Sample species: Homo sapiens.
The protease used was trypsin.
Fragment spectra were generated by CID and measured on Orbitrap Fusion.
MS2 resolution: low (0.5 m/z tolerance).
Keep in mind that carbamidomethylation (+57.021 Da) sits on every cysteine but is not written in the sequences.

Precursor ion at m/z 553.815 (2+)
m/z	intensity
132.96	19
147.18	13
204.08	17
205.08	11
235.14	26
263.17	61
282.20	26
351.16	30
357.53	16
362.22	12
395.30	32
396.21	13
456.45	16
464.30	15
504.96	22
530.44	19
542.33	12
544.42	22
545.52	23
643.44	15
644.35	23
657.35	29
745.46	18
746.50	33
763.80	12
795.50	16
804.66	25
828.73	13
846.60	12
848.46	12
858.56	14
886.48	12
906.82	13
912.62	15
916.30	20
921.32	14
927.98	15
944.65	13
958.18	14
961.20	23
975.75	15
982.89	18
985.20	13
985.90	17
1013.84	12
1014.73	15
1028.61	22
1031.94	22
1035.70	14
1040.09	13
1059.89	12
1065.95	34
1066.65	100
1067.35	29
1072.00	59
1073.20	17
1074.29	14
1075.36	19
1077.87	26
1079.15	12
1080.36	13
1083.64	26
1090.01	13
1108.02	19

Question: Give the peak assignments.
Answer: 147.18 y1 | 204.08 y2 | 235.14 a2 | 263.17 b2 | 351.16 y3 | 362.22 b3 | 464.30 y4 | 530.44 b5 | 643.44 b6 | 745.46 y7

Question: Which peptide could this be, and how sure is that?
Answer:
  VYVPALIFGQ | 0.99

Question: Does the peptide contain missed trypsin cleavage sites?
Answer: Missed cleavages: none.

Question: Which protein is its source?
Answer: DNA topoisomerase 2-beta (TOP2B, Q02880), residues 156 to 165.